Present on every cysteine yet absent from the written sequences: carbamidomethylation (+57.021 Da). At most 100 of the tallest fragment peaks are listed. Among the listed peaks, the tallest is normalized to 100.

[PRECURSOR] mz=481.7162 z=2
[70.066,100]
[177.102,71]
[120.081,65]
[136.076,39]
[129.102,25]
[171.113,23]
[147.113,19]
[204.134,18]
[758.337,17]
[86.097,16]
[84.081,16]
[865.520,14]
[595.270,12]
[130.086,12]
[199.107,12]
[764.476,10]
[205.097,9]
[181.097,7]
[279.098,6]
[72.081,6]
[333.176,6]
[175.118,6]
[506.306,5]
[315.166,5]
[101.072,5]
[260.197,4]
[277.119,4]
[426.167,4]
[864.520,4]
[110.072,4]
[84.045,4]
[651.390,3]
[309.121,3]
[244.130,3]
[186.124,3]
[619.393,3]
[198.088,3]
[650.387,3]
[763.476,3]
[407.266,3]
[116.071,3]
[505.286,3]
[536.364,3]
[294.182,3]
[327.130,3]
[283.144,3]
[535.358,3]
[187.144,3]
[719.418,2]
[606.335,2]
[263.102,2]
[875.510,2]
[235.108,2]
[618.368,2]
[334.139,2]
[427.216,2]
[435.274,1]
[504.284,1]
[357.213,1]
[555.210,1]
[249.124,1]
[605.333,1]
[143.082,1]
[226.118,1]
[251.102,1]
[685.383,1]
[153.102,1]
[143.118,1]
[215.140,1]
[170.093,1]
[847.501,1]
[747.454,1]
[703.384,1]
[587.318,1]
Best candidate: GFYDFEGK
Estimated confidence: very strong, 99%
Modifications: none | Monoisotopic mass: 961.4181 Da | Matched intensity: 54% | Backbone bonds with an ion: 5 of 7 | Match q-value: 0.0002 | Measured neutral mass: 961.418 Da | Stretches of unproven order: G1-F2, D4-F5
Marked peaks:
84.045	imm E-H2O
84.081	imm K-NH3
120.081	imm F
129.102	y_1-H2O
130.086	y_1-NH3
136.076	imm Y
147.113	y_1
177.102	a_2
186.124	y_2-H2O
204.134	y_2
205.097	b_2
235.108	internal DF-CO
249.124	internal FE-CO
251.102	internal YD-CO
263.102	internal DF
277.119	internal FE
279.098	internal YD
315.166	y_3-H2O
333.176	y_3
334.139	internal FEG
426.167	internal FYD
555.210	internal YDFE
595.270	y_5
758.337	y_6

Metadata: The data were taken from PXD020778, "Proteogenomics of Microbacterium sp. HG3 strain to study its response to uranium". Sample: Microbacterium sp. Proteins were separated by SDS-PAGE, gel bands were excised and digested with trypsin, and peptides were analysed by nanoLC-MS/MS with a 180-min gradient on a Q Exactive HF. Experimental condition: strain: HG3. Proteins were cut into peptides with trypsin. Acquisition instrument: Q Exactive HF.